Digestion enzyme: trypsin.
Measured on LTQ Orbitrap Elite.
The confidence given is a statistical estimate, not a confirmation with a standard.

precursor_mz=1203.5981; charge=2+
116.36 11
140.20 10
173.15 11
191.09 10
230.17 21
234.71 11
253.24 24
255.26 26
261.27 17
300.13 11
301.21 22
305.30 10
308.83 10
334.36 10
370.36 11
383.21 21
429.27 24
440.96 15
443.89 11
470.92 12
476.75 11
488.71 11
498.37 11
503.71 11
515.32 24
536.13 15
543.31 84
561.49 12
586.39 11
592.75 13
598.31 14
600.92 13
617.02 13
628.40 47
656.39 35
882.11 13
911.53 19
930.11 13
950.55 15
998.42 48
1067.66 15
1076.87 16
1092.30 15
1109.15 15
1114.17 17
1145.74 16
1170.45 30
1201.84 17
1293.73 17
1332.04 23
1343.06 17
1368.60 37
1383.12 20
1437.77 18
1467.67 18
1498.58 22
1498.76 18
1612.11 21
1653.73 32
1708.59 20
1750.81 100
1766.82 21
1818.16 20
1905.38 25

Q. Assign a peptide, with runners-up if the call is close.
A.
1) [TMT6plex]-AQNLPWVVVGDENYGEGSSR (99%)

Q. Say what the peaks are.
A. 1750.81 = y16; 543.31 = b3; 998.42 = y9; 628.40 = a4; 1368.60 = y13; 656.39 = b4; 1653.73 = y15; 1170.45 = y11; 515.32 = a3; 429.27 = b2; 301.21 = b1; 383.21 = int. PWV; 230.17 = cleaved tag; 1467.67 = y14

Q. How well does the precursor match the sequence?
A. We calculate m/z 1203.5980, so the error is +0.1 ppm.

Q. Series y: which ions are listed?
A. y9, y11, y13, y14, y15 and y16.

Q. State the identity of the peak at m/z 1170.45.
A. At m/z 1170.45 the ion is y11, which denotes the last 11 residues (GDENYGEGSSR), charge 1+.